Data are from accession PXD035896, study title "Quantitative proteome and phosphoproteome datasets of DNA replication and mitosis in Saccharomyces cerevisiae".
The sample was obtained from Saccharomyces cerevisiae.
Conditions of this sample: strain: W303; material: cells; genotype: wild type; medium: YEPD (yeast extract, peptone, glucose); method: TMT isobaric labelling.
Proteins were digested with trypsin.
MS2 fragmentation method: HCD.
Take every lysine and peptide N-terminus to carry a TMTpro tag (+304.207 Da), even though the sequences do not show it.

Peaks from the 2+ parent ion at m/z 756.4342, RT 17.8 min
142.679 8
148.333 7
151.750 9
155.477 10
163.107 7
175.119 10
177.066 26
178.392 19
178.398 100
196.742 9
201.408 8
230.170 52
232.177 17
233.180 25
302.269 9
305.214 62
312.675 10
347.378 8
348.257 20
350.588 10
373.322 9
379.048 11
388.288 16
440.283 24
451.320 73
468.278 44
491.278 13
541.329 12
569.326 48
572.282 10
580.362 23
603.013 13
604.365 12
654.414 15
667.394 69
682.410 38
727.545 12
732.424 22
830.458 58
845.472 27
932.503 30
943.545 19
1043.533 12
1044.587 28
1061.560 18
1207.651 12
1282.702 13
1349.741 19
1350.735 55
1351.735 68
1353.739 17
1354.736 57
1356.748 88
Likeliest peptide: YTIYSEK - 99%
Modifications: only the fixed ones | Chemical formula: C58[13C]14H112N10[15N]4O20 | Calculated mass: 1510.8528 Da | Error: +0.7 ppm | Intensity explained: 41% | Bonds covered: 6 of 6 | Source protein: Leucine--tRNA ligase, cytoplasmic (CDC60, P26637) | Taxon: Saccharomyces cerevisiae | Order not shown by the fragments: none
Matched peaks: 451.320: y1, 667.394: y3, 305.214: tag ion, 830.458: y4, 569.326: b2, 468.278: b1, 682.410: b3, 932.503: b5, 1044.587: y6, 845.472: b4, 440.283: a1, 580.362: y2, 943.545: y5, 654.414: a3, 541.329: a2, 1043.533: b6-H2O